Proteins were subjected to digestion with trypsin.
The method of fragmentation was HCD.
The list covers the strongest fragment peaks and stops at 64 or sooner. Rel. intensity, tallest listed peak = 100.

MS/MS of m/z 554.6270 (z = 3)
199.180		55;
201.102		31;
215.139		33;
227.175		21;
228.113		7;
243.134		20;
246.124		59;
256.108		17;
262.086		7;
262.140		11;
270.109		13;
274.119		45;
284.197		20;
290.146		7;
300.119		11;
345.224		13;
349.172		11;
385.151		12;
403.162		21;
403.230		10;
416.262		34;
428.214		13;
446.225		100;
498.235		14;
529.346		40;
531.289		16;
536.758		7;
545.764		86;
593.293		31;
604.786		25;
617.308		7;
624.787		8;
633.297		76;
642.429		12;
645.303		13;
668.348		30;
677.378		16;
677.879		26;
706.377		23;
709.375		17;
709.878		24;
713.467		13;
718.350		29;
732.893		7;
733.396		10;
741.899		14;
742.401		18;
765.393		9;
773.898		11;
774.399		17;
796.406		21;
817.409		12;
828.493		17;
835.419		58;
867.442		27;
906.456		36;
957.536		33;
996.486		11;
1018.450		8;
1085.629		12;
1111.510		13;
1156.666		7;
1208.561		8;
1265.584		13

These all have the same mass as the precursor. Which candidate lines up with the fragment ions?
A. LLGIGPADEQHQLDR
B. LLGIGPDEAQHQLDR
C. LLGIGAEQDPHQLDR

B, namely LLGIGPDEAQHQLDR. For the b and y ions, the match counts are 13 for A, 15 for B and 12 for C.

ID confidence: high
Identified fragments:
- y2, 290.146
- y3, 403.230
- y4, 531.289
- y5, 668.348
- y6, 796.406
- y7, 867.442
- y8, 996.486
- y9, 1111.510
- y10, 1208.561
- y10++, 604.786
- y11, 1265.584
- y11++, 633.297
- y13++, 718.350
- b2, 227.175
- b3, 284.197
- y11-NH3++, 624.787
- a2, 199.180
- GPD internal, 270.109
Likely also present: IEGGM[Oxidation]AKEDAILAAVR [z=3] - b2 243.134, y3 345.224, y4 416.262, y5 529.346, y6 642.429, y7 713.467, y8 828.493, y9 957.536, b10 1018.450, y10 1085.629, y11 1156.666